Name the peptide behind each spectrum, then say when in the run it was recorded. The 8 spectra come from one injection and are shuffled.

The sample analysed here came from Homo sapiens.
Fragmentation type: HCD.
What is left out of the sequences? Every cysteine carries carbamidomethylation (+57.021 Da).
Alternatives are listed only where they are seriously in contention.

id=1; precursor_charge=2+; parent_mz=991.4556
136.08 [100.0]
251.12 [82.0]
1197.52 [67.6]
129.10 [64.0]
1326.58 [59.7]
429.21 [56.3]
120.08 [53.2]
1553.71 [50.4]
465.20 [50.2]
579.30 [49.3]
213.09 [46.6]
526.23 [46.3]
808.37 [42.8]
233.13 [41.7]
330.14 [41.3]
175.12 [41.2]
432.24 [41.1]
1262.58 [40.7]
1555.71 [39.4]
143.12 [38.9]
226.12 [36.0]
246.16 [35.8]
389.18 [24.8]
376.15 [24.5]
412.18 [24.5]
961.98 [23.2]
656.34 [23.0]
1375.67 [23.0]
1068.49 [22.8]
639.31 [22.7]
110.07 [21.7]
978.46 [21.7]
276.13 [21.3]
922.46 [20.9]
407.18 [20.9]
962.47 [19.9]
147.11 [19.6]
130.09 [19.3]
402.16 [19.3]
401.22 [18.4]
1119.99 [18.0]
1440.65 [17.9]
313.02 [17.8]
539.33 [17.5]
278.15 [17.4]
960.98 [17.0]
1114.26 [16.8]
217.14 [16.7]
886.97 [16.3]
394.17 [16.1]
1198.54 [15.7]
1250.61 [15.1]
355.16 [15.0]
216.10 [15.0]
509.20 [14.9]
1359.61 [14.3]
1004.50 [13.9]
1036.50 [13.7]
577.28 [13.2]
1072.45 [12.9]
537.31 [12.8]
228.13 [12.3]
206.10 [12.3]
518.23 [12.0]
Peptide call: TGGNVNLEEM[Oxidation]LNDFWAR
P(correct): 99%
Peak labels:
120.08  imm. F
175.12  y1
216.10  b3
246.16  y2
330.14  b4
401.22  a5
412.18  b5-17
429.21  b5
432.24  y3
526.23  b6-17
579.30  y4
639.31  b7-17
656.34  b7
808.37  y6
1004.50  y8-64
1068.49  y8
1262.58  y10-64
1326.58  y10
1375.67  y11-64
1553.71  y12
Eluted at 57.8 min

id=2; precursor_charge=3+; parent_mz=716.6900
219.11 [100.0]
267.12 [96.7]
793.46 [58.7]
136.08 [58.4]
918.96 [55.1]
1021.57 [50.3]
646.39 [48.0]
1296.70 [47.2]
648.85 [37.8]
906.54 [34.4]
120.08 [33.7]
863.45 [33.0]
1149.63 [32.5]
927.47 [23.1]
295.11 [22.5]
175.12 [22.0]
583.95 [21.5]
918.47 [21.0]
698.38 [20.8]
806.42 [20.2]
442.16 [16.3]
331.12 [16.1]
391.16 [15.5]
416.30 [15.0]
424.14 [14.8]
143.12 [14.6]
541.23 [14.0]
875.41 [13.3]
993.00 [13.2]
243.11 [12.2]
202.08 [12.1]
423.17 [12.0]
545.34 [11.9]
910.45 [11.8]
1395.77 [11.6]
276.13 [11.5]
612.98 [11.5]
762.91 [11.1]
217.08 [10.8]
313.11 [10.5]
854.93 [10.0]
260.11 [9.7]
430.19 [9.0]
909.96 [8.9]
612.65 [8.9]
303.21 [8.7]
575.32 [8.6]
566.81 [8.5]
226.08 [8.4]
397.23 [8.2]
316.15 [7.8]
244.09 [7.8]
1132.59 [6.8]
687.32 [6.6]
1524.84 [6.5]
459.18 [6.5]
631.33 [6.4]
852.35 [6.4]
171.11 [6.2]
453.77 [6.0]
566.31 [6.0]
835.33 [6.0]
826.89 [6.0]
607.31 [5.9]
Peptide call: YMQNSEVFQDLFTELKR
P(correct): 90%
Peak labels:
120.08  imm. F
136.08  imm. Y
175.12  y1
202.08  NS internal
217.08  SE internal
243.11  QN internal
244.09  QD internal
260.11  MQ internal
267.12  a2
276.13  FQ internal
295.11  b2
303.21  y2
313.11  NSE-18 internal
316.15  SEV internal
331.12  NSE internal
391.16  FQD internal
397.23  y6(2+)
416.30  y3
423.17  b3
430.19  NSEV internal
453.77  y7(2+)
459.18  QNSE internal
545.34  y4
566.31  y9-18(2+)
566.81  y9-17(2+)
575.32  y9(2+)
646.39  y5
648.85  y10(2+)
698.38  y11(2+)
762.91  y12(2+)
793.46  y6
806.42  y13(2+)
835.33  b7-17
852.35  b7
854.93  y14-17(2+)
863.45  y14(2+)
906.54  y7
918.47  y15-18(2+)
918.96  y15-17(2+)
927.47  y15(2+)
993.00  y16(2+)
1021.57  y8
1132.59  y9-17
1149.63  y9
1296.70  y10
1395.77  y11
Eluted at 61.8 min

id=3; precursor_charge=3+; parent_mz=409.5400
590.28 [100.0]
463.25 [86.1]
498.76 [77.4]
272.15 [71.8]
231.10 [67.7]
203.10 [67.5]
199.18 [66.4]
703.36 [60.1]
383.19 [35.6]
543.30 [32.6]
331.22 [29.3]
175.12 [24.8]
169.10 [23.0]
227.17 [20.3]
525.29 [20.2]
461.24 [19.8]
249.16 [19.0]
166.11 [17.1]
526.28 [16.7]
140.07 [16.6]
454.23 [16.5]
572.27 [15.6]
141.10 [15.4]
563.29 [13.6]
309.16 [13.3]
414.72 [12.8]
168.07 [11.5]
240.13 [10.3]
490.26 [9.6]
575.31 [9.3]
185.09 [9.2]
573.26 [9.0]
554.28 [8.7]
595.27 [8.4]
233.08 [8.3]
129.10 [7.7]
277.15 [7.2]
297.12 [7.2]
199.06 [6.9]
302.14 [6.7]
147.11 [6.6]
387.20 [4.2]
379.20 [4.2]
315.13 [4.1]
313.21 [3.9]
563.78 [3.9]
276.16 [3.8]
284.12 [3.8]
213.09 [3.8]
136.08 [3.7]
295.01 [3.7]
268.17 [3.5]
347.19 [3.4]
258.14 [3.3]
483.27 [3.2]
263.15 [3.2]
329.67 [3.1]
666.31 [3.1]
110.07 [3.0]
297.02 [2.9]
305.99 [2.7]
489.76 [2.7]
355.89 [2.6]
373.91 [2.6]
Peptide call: TEAPAVDPDRR
P(correct): 99%
Peak labels:
141.10  AP-28 internal
166.11  y2(2+)
169.10  AP internal
175.12  y1
203.10  a2
213.09  b2-18
231.10  b2
240.13  APA internal
263.15  y4-18(2+)
268.17  PAV internal
272.15  y4(2+)
284.12  b3-18
302.14  b3
309.16  y8(3+)
313.21  y2-18
329.67  y5(2+)
331.22  y2
379.20  y6(2+)
383.19  PAVD internal
414.72  y7(2+)
463.25  y8(2+)
489.76  y9-18(2+)
490.26  y9-17(2+)
498.76  y9(2+)
525.29  y4-18
543.30  y4
554.28  y10-18(2+)
563.29  y10(2+)
595.27  PAVDPD internal
666.31  b7-18
Eluted at 25.3 min

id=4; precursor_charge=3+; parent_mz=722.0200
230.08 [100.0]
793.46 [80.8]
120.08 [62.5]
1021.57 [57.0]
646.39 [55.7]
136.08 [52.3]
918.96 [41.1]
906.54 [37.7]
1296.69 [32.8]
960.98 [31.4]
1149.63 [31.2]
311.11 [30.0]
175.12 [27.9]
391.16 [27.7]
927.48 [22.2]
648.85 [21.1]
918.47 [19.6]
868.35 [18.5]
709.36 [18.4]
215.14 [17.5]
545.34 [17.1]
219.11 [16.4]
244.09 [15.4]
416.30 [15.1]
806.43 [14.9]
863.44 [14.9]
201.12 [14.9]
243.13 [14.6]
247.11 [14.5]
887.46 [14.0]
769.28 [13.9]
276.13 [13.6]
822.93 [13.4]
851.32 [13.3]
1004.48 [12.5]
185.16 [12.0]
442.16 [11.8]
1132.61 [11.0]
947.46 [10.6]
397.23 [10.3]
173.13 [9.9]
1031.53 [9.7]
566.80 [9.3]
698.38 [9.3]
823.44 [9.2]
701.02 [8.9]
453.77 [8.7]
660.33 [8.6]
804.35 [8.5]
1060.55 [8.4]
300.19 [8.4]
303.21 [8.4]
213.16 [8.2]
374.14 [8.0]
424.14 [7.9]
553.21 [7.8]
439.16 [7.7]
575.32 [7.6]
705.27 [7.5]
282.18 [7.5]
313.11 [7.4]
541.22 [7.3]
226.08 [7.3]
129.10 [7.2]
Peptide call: YM[Oxidation]QNSEVFQDLFTELKR
P(correct): 99%
Peak labels:
120.08  imm. F
136.08  imm. Y
175.12  y1
215.14  EL-28 internal
243.13  EL internal
244.09  QD internal
247.11  b2-64
276.13  FQ internal
303.21  y2
311.11  b2
391.16  FQD internal
397.23  y6(2+)
416.30  y3
439.16  b3
453.77  y7(2+)
545.34  y4
553.21  b4
566.80  y9-17(2+)
575.32  y9(2+)
646.39  y5
648.85  y10(2+)
698.38  y11(2+)
769.28  b6
793.46  y6
804.35  b7-64
806.43  y13(2+)
851.32  b7-17
863.44  y14(2+)
868.35  b7
906.54  y7
918.47  y15-18(2+)
918.96  y15-17(2+)
927.48  y15(2+)
1021.57  y8
1132.61  y9-17
1149.63  y9
1296.69  y10
Eluted at 57.9 min

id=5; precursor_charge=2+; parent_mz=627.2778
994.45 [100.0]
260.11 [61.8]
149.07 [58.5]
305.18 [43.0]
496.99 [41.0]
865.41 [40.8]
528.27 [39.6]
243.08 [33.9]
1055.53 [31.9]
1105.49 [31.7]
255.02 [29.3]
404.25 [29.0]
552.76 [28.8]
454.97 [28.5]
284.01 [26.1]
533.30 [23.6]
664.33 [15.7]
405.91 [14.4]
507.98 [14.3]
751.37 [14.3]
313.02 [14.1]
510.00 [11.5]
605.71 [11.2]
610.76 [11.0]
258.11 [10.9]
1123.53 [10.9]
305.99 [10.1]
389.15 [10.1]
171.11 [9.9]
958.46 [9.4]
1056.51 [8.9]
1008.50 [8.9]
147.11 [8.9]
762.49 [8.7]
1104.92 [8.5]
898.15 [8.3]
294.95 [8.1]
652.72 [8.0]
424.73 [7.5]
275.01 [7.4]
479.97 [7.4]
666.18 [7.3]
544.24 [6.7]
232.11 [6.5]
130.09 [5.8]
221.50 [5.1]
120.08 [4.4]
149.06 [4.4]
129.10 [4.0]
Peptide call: MQENSMQ[Deamidated]VSAK
P(correct): 99%
Peak labels:
129.10  y1-18
130.09  y1-17
147.11  y1
232.11  a2
243.08  b2-17
258.11  QE internal
260.11  b2
305.18  y3
389.15  b3
404.25  y4
533.30  y5
552.76  y10-18(2+)
664.33  y6
751.37  y7
865.41  y8
994.45  y9
1105.49  y10-17
Eluted at 28.4 min

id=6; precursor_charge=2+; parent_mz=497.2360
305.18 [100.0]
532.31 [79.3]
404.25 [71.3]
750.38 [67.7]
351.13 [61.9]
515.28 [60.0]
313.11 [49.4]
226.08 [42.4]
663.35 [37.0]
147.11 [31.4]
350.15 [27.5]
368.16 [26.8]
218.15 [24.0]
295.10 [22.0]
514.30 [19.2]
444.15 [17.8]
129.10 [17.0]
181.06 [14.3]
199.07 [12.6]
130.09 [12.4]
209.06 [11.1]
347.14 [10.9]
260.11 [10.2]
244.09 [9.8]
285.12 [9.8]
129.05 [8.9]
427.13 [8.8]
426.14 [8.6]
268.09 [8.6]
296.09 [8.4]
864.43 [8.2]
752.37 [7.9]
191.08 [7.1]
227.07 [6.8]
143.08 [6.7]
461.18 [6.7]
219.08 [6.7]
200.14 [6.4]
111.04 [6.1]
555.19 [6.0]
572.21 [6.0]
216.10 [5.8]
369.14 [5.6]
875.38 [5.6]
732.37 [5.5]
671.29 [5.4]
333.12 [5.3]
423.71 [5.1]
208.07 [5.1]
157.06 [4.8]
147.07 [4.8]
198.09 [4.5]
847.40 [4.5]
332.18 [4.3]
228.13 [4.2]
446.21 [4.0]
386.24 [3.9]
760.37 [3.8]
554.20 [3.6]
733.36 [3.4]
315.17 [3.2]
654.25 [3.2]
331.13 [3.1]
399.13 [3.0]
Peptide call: ENSMQVSAK
P(correct): 99%
Peak labels:
129.10  y1-18
130.09  y1-17
147.11  y1
191.08  SM-28 internal
200.14  y2-18
216.10  a2
218.15  y2
219.08  SM internal
226.08  b2-18
227.07  b2-17
228.13  QV internal
244.09  b2
260.11  MQ internal
305.18  y3
313.11  b3-18
315.17  QVS internal
331.13  b3
332.18  y6(2+)
347.14  SMQ internal
386.24  y4-18
404.25  y4
423.71  y8-18(2+)
444.15  b4-18
446.21  SMQV internal
461.18  NSMQ internal
514.30  y5-18
515.28  y5-17
532.31  y5
572.21  b5-18
663.35  y6
671.29  b6-18
732.37  y7-18
733.36  y7-17
750.38  y7
847.40  y8-17
864.43  y8
Eluted at 23.7 min

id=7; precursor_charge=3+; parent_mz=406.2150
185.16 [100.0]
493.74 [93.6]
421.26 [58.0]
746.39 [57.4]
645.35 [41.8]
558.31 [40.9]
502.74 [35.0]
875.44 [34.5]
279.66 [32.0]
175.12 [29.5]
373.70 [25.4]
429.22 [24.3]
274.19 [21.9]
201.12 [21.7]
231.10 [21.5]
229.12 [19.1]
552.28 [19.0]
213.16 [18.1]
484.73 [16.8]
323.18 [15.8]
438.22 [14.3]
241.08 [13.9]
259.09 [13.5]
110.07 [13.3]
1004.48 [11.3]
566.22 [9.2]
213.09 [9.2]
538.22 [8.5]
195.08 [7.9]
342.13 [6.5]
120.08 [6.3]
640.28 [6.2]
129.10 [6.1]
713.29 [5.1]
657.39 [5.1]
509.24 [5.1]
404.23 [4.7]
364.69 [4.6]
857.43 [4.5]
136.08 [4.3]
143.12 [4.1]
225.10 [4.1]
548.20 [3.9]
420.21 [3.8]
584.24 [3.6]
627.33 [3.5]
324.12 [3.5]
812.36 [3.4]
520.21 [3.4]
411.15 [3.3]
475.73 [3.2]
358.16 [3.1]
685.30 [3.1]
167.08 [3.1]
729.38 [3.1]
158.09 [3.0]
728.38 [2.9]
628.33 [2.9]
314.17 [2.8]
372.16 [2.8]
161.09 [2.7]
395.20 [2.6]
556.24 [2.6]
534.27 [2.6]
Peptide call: LVEETSHFVR
P(correct): 99%
Peak labels:
110.07  imm. H
120.08  imm. F
158.09  y1-17
175.12  y1
185.16  a2
201.12  VE-28 internal
213.09  ET-18 internal
213.16  b2
225.10  SH internal
229.12  VE internal
231.10  ET internal
241.08  EE-18 internal
259.09  EE internal
274.19  y2
279.66  y4(2+)
314.17  y5-18(2+)
323.18  y5(2+)
358.16  VEE internal
364.69  y6-18(2+)
372.16  SHF internal
373.70  y6(2+)
404.23  y3-17
421.26  y3
429.22  y7-18(2+)
438.22  y7(2+)
493.74  y8-18(2+)
502.74  y8(2+)
552.28  y9(2+)
558.31  y4
627.33  y5-18
628.33  y5-17
645.35  y5
728.38  y6-18
746.39  y6
857.43  y7-18
875.44  y7
1004.48  y8
Eluted at 32.8 min

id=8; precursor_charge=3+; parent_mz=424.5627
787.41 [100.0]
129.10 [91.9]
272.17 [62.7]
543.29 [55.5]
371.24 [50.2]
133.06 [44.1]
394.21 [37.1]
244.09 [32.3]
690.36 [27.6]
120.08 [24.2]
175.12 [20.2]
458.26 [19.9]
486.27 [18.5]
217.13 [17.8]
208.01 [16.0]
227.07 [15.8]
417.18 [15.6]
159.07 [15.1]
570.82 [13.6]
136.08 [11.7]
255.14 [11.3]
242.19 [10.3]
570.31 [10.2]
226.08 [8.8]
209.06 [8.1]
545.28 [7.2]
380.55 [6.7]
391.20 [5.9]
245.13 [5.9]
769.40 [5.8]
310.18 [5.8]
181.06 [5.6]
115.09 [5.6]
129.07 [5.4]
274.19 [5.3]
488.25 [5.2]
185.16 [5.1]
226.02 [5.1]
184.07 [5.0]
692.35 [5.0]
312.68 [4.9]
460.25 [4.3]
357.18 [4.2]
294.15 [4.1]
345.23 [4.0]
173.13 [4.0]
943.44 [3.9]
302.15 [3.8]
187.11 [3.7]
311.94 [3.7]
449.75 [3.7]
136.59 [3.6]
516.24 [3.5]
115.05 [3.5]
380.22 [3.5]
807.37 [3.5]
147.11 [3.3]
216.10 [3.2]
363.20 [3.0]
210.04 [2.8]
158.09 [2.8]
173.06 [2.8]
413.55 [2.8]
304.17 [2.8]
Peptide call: DQLKPFGDVPR
P(correct): 99%
Peak labels:
120.08  imm. F
136.59  y2(2+)
158.09  y1-17
173.06  GD internal
175.12  y1
216.10  a2
217.13  PF-28 internal
226.08  b2-18
227.07  b2-17
242.19  LK internal
244.09  b2
245.13  PF internal
255.14  y2-17
272.17  y2
302.15  PFG internal
357.18  b3
371.24  y3
394.21  y7(2+)
417.18  PFGD internal
449.75  y8-17(2+)
458.26  y8(2+)
486.27  y4
516.24  PFGDV internal
543.29  y5
570.31  y10-17(2+)
570.82  y10-17(2+) iso1
690.36  y6
787.41  y7
Eluted at 39.0 min